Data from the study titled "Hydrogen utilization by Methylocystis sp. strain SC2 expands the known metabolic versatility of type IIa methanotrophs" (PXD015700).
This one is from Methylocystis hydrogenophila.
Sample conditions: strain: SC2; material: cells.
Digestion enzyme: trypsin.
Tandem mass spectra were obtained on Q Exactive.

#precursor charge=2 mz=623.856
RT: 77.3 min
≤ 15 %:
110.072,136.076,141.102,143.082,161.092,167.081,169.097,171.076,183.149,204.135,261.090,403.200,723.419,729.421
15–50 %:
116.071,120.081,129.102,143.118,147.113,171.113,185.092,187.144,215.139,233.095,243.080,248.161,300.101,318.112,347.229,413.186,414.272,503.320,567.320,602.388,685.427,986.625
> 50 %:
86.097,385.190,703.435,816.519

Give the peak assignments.
m/z 86.097: Imm-L/I
m/z 816.519: y8
m/z 703.435: y7
m/z 143.118: GI-CO internal
m/z 233.095: a2
m/z 986.625: y10
m/z 187.144: LT-CO internal
m/z 318.112: b3
m/z 503.320: y5
m/z 243.080: b2-H2O
m/z 171.113: GI internal
m/z 347.229: y3
m/z 602.388: y6
m/z 248.161: y2
m/z 129.102: y1-H2O
m/z 413.186: b4-H2O
m/z 147.113: y1
m/z 300.101: b3-H2O
m/z 685.427: y7-H2O
m/z 215.139: LT internal
m/z 261.090: b2

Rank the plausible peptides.
EMGILTVGVVTK [very strong]

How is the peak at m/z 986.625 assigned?
You are looking at y10 at m/z 986.625, which corresponds to the last 10 residues (GILTVGVVTK), charge 1+.

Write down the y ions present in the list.
y1, y2, y3, y5, y6, y7, y8 and y10.

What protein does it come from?
Cell division protein FtsZ (ftsZ, A0A9W6GVT5, Methylocystis echinoides), residues 126 to 137; number of other genes with the same peptide: 1.